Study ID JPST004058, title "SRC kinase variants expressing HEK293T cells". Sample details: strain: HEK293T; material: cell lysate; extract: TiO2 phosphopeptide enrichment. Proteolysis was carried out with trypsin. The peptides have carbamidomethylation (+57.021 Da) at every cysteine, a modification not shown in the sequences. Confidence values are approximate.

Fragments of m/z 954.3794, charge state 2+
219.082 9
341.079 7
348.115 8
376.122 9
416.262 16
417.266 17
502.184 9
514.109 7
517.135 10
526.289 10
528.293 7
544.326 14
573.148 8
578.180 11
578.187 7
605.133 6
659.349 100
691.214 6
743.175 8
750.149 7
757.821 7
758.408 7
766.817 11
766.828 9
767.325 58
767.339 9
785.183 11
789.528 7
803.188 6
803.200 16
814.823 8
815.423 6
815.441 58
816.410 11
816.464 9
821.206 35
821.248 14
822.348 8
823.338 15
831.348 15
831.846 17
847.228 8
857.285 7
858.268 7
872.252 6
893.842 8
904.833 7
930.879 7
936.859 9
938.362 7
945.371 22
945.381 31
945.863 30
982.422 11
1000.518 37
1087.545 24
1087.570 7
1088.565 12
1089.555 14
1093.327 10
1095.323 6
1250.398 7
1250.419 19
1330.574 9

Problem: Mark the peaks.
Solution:
a2: 219.082
b3: 376.122
y3: 416.262
y4: 544.326
b5: 578.180
y5: 659.349
y13-H2O²⁺: 757.821
y6: 758.408
y13²⁺: 766.817
b6-H2O: 803.200
y7: 815.441
b6: 821.206
y14-H2O²⁺: 822.348
y14²⁺: 831.348
y14²⁺ iso1: 831.846
precursor-H2O²⁺: 945.371
precursor-NH3²⁺: 945.863
y9: 1000.518
y10: 1087.545
b9: 1093.327
y11: 1330.574

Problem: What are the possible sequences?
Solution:
1. DMESDY[+79.9663]SGQGVDQLQR - 99%

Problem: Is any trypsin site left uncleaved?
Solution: It has none.

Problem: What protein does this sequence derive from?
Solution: Thymidylate synthase (TYMS, P04818), residues 148 to 163.

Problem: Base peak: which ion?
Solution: The peak at m/z 659.349 is y5: the last 5 residues (DQLQR), charge 1+.

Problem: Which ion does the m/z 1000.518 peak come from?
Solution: m/z 1000.518 = y9; the last 9 residues (GQGVDQLQR), charge 1+.